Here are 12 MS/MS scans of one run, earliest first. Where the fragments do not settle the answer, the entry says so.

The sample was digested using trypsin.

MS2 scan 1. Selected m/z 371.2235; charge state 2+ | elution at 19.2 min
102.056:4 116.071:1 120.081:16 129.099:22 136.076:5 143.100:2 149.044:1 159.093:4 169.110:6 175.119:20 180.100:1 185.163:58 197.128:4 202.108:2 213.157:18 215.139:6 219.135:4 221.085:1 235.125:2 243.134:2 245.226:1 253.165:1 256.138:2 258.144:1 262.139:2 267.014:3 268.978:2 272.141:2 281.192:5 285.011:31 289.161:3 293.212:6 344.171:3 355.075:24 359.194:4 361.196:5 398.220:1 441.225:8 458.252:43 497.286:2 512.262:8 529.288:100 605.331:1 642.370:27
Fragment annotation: nothing assigned
Assignment: unidentified

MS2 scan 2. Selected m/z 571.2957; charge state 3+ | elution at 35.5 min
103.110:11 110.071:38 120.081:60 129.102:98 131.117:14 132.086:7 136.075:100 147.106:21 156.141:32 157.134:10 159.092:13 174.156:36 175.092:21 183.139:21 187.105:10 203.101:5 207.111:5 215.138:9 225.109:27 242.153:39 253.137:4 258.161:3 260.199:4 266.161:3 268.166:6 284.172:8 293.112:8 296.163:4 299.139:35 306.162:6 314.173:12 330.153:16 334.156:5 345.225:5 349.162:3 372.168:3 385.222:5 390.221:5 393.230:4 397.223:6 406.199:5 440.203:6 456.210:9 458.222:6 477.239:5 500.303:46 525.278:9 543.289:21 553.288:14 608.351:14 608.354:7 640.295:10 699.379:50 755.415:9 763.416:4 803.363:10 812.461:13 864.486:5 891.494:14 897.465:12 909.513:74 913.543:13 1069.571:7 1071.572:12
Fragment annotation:
m/z 284.172: y2 +HK
m/z 385.222: y3 +T
m/z 543.289: y5 +SA
m/z 699.379: y7 +GV
m/z 812.461: y8 +I
m/z 909.513: y9 +P
m/z 640.295: b5
m/z 803.363: b6 +Y
m/z 129.102: y1-H2O
m/z 266.161: y2-H2O
m/z 525.278: y5-H2O
m/z 891.494: y9-H2O
m/z 299.139: a2
m/z 268.166: internal PIG
m/z 296.163: internal ELA-H2O
m/z 314.173: internal ELA
m/z 406.199: internal YEL
m/z 110.071: H immonium
m/z 136.075: Y immonium
Assignment: YYELAYPIGVSATHK
Match confidence: very likely
Error: +2.1 ppm | Intensity explained: 47%

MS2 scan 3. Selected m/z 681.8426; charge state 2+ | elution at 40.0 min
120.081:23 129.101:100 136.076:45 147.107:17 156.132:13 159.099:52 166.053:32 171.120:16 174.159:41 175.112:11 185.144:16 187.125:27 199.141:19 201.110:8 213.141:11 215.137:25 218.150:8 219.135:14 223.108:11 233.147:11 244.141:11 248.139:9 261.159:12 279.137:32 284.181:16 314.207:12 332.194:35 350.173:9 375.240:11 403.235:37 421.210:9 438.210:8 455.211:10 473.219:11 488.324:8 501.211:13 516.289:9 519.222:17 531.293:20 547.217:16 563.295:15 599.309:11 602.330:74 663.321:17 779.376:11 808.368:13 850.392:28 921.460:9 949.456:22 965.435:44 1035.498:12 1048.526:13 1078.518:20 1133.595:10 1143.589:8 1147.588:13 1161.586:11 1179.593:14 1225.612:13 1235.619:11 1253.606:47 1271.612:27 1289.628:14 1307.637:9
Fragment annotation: nothing assigned
Assignment: no reliable match

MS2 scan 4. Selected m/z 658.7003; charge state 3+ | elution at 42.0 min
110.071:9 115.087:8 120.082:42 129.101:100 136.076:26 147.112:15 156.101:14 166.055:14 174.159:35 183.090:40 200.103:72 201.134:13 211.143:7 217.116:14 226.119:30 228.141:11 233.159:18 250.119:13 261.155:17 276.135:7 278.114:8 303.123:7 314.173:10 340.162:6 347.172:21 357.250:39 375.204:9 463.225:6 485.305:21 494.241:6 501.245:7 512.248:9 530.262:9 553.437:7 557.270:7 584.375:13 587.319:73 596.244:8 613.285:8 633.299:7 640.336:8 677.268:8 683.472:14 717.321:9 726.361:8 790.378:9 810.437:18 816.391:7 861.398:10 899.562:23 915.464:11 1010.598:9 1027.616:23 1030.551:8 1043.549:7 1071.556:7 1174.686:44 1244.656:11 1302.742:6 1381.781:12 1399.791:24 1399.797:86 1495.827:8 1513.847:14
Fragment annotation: nothing assigned
Assignment: no confident match

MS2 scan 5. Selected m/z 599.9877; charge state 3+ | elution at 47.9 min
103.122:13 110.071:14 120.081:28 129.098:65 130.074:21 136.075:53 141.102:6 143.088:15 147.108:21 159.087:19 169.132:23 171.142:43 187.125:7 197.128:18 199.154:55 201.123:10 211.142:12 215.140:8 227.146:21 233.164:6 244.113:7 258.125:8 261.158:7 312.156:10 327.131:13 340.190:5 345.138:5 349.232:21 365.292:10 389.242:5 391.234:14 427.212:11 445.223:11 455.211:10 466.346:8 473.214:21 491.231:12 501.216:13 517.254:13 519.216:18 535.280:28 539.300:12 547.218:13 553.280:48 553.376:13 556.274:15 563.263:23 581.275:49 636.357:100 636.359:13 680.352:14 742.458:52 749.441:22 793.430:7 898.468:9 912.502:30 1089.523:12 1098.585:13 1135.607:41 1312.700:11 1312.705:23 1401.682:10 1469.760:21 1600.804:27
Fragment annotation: nothing assigned
Assignment: unidentified

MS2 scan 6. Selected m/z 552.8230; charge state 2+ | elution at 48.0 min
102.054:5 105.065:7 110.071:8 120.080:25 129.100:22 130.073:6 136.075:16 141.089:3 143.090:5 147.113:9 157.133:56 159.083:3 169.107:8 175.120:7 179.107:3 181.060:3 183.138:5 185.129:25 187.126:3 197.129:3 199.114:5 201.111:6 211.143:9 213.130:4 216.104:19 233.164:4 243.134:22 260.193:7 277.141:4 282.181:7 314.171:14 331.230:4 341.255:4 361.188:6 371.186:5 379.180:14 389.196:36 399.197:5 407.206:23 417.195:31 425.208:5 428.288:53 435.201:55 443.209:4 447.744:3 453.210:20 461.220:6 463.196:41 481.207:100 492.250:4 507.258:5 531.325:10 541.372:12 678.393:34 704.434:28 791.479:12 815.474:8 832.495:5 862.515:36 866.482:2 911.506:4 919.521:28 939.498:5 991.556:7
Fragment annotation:
m/z 175.120: y1 +R
m/z 531.325: y5
m/z 678.393: y6 +F
m/z 791.479: y7 +I
m/z 862.515: y8 +A
m/z 991.556: y9 +E
m/z 243.134: b2 +LE
m/z 314.171: b3 +A
m/z 102.054: E immonium
m/z 120.080: F immonium
Assignment: LEAIFLGVSR
Match confidence: very likely
Error: -2.2 ppm | Intensity explained: 18%

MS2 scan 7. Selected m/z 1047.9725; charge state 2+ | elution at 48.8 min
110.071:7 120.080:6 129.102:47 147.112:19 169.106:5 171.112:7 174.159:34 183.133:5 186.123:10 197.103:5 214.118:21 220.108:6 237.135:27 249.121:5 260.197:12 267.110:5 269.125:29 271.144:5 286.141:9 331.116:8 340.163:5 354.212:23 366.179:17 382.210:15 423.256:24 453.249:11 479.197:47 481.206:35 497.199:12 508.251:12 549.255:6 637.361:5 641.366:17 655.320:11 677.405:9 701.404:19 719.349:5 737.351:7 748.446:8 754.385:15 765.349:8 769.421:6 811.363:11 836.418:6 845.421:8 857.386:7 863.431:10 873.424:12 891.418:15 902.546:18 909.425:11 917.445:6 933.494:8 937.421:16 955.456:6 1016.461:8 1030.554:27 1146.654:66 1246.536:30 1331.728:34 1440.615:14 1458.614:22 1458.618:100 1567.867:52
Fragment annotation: nothing assigned
Assignment: no reliable match

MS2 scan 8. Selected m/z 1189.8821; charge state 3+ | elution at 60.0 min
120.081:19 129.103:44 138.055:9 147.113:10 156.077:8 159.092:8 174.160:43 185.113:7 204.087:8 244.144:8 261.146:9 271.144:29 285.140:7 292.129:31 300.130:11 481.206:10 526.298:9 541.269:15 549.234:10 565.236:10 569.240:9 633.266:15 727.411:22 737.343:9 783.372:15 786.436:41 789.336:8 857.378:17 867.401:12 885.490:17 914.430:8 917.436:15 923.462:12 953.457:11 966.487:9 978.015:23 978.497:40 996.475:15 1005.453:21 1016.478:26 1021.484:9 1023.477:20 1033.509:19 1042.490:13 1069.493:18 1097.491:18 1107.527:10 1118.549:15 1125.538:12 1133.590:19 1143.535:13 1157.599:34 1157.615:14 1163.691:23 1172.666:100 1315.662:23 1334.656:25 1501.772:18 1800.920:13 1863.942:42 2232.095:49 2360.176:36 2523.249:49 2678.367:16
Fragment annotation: nothing assigned
Assignment: unidentified

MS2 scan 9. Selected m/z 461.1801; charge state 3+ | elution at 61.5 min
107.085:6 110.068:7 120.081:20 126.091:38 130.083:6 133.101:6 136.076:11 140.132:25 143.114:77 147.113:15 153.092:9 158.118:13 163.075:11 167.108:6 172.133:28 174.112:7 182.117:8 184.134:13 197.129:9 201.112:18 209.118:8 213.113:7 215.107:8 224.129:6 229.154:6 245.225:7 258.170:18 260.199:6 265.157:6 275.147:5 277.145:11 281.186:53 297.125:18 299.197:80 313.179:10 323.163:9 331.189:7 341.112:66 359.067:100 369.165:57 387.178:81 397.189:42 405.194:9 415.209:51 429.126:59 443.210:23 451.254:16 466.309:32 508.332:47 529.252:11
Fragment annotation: nothing assigned
Assignment: unidentified

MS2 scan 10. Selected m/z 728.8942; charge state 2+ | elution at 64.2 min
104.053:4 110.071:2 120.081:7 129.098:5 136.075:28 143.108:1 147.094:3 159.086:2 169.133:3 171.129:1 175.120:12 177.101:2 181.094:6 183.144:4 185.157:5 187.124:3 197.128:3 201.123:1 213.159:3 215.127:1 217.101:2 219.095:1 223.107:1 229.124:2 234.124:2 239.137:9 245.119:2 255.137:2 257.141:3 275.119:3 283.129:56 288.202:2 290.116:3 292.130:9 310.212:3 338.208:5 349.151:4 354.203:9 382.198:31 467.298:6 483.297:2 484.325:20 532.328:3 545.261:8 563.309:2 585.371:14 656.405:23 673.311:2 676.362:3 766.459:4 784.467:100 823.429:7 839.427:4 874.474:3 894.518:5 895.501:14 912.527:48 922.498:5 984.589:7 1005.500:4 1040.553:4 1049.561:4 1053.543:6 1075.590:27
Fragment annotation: nothing assigned
Assignment: not identified

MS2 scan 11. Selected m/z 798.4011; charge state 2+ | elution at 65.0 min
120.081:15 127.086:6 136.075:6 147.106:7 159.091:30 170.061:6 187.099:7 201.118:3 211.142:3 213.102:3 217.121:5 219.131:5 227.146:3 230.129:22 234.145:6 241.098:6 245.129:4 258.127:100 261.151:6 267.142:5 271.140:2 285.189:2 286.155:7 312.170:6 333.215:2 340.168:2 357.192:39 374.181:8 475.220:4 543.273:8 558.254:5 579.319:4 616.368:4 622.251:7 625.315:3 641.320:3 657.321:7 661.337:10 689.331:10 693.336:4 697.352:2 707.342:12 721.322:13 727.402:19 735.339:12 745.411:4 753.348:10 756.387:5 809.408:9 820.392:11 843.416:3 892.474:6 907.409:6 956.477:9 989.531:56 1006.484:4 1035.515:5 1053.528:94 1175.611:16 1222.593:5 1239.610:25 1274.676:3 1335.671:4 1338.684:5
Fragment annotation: nothing assigned
Assignment: no peptide assigned

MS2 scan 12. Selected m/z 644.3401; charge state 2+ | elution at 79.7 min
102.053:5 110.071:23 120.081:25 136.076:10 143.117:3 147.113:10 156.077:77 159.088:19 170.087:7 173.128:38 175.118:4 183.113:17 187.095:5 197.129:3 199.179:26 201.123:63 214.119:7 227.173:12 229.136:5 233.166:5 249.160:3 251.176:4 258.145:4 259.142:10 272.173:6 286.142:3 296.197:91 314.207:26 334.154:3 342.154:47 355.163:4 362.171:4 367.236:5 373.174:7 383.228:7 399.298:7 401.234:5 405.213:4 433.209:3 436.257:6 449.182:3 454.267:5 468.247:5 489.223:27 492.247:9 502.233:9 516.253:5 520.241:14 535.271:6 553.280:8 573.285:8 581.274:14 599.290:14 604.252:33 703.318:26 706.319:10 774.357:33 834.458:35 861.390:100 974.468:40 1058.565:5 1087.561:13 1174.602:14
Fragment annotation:
m/z 175.118: y1 +R
m/z 272.173: y2 +P
m/z 974.468: y8
m/z 1087.561: y9 +I
m/z 1174.602: y10 +S
m/z 201.123: b2 +IS
m/z 314.207: b3 +I
m/z 401.234: b4 +S
m/z 535.271: y9-H2O++
m/z 183.113: b2-H2O
m/z 296.197: b3-H2O
m/z 383.228: b4-H2O
m/z 173.128: a2
m/z 502.233: internal QIME
Assignment: ISISQIMENPR
Match confidence: likely